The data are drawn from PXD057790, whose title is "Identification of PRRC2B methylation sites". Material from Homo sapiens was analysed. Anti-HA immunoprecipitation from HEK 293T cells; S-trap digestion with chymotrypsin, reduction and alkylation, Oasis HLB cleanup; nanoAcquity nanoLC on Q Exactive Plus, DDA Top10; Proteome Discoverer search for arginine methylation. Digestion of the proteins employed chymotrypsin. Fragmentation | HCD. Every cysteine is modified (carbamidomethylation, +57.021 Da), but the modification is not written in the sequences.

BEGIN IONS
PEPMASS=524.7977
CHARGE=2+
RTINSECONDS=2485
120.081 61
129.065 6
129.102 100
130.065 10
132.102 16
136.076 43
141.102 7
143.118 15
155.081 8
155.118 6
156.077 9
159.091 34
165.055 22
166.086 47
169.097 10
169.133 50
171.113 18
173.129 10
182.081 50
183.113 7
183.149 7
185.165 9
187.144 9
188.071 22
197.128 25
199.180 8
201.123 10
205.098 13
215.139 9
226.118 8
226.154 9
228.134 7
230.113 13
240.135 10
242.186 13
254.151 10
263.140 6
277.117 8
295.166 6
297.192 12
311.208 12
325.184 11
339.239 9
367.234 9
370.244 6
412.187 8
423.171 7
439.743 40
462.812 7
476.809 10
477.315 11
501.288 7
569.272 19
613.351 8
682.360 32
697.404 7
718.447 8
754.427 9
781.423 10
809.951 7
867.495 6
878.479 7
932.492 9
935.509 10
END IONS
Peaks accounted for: 182.08: y1 +Y, 569.27: y4 +KQM, 682.36: y5 +L, 781.42: y6 +V, 878.48: y7 +P, 439.74: y7(2+), 935.51: y8 +G, 171.11: b2 +LG, 367.23: b4 +PV, 423.17: y3-18, 143.12: a2, 339.24: a4, 254.15: internal-GPV, 370.24: internal-LKQ, 501.29: internal-LKQM, 697.40: internal-PVLKQM, 136.08: imm Y
Rank 1: LGPVLKQMY, probability 0.99
Mods: none
Precursor error: +2.1 ppm
Share of listed intensity explained: 30%
Cleavages seen: 6 of 8
Taxon: Homo sapiens
Measured neutral mass: 1047.581 Da